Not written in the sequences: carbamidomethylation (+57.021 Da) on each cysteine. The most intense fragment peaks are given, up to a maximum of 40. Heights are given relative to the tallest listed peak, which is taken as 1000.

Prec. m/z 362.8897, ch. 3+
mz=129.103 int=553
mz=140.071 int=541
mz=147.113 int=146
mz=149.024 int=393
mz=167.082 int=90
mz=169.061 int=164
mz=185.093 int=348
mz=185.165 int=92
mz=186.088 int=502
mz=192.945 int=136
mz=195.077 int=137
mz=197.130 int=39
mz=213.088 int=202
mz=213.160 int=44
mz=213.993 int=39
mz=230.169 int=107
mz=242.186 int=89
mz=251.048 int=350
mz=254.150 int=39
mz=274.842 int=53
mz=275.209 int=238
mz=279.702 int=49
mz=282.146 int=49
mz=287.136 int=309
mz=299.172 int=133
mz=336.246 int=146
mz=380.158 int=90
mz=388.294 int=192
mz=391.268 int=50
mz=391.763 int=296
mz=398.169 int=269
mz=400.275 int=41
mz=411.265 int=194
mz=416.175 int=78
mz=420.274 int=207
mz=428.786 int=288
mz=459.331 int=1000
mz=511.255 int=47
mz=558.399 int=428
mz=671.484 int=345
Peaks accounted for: {"y1": 147.11, "y2": 275.21, "y3": 388.29, "y4": 459.33, "y4^2+": 230.17, "y5": 558.40, "y5^2+": 279.70, "y6": 671.48, "y6^2+": 336.25, "y7^2+": 400.28, "y8^2+": 428.79, "b4": 416.18, "y1-H2O": 129.10, "y7-NH3^2+": 391.76, "y8-NH3^2+": 420.27, "b2-H2O": 213.09, "b4-H2O": 398.17, "b5-H2O": 511.26, "int(LV-CO)": 185.17, "int(GQ)": 186.09, "int(LV)": 213.16, "int(LK)": 242.19, "int(TGQ)": 287.14, "int(GQL)": 299.17}
Possible peptides: {"ETGQLVALKK": "99%"}
Modifications: none | Chemical formula: C48H87N13O15 | Calculated monoisotopic mass: 1085.6445 Da | Matched intensity: 68% | Cleavages seen: 8 of 9 | Protein match: Cyclin-dependent kinase 3 (CDK3, Q00526) | Residues: 25-34 | Measured neutral mass: 1085.647 Da

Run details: In terms of species, the sample is from Homo sapiens. Digest: trypsin. Fragmentation: HCD.